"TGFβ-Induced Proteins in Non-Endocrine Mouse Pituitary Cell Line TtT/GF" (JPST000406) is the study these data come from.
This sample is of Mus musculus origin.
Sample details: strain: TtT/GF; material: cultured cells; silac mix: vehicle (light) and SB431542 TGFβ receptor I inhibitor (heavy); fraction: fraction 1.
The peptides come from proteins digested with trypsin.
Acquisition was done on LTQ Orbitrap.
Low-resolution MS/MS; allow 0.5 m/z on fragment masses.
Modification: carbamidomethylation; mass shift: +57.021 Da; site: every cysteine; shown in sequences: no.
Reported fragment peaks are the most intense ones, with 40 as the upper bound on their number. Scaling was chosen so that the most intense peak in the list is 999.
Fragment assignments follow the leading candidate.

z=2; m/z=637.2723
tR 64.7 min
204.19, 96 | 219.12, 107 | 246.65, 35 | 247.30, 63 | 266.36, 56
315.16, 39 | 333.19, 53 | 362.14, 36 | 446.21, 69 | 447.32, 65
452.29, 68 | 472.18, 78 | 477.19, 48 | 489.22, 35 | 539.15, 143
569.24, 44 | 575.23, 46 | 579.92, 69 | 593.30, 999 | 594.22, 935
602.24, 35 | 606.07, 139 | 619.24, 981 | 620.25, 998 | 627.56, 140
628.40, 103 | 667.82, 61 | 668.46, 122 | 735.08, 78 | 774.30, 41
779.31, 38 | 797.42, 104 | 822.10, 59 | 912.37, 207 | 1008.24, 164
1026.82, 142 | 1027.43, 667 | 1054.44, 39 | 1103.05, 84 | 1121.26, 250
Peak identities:
| m/z | ion |
|---|---|
| 266.36 | y2 +IK[+6.0201] |
| 452.29 | y3 +W |
| 539.15 | y4 +S |
| 668.46 | y5 +E |
| 797.42 | y6 +E |
| 912.37 | y7 +D |
| 1027.43 | y8 +D |
| 579.92 | y9(2+) +M |
| 362.14 | b3 +DMD |
| 477.19 | b4 +D |
| 606.07 | b5 +E |
| 735.08 | b6 +E |
| 822.10 | b7 +S |
| 1008.24 | b8 +W |
| 1121.26 | b9 +I |
| 779.31 | y6-H2O |
| 219.12 | a2 |
Rank 1: DMDDEESWIK[+6.0201] (near certain, 99%)
Modifications: a heavy SILAC label on K10; Bonds covered: 9 of 9; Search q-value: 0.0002; From protein: Spectrin alpha chain, non-erythrocytic 1 (Sptan1, P16546); Residues: 1772-1781; Taxon: Mus musculus